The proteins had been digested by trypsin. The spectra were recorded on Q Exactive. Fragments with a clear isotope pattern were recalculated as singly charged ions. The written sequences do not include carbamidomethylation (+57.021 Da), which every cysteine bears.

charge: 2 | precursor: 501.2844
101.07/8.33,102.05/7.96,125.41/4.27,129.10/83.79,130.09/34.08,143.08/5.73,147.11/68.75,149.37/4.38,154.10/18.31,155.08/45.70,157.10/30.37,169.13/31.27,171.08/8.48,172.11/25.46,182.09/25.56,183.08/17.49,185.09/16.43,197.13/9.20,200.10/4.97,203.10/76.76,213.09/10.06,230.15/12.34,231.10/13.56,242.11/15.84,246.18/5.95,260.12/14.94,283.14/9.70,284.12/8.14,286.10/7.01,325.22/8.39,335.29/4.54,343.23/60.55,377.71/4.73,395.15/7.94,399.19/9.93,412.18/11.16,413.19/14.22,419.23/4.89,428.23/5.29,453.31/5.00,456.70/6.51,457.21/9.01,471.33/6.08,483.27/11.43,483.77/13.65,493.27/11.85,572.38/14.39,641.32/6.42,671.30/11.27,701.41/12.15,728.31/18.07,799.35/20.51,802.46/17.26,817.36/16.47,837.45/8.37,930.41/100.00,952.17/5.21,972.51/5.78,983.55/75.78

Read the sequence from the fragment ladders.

The uncharged mass of the precursor at m/z 501.2844 (2+) is 1000.554 Da.

From a start of water plus a proton (19.018), the y ions read from the C-terminal end:
y1 147.11: +128.09 = K
y2 246.18: +99.07 = V
y3 343.23: +97.05 = P
y4 471.33: +128.10 = K
y5 572.38: +101.05 = T
y6 701.41: +129.03 = E
y7 802.46: +101.05 = T
Delta mass, final y ion to intact peptide (MH+): 199.10 = a gap that could be A + Q

Reading, N- to C-terminus: {199.10}TETKPVK (unresolved stretches are given as masses).

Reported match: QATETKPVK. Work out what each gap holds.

QA weighs 199.096, for the gap of 199.10.
Its calculated mass is 1000.555 Da, and the precursor gives 1000.554.

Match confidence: 99%
Fragment ions: 101.07 a1, 102.05 Imm-E, 129.10 y1-18, 130.09 y1-17, 147.11 y1, 172.11 a2, 182.09 b2-18, 183.08 b2-17, 200.10 b2, 246.18 y2, 283.14 b3-18, 284.12 b3-17, 325.22 y3-18, 343.23 y3, 412.18 b4-18, 419.23 b8-18(2+), 428.23 b8(2+), 453.31 y4-18, 471.33 y4, 572.38 y5, 641.32 b6-18, 701.41 y6, 802.46 y7, 837.45 b8-18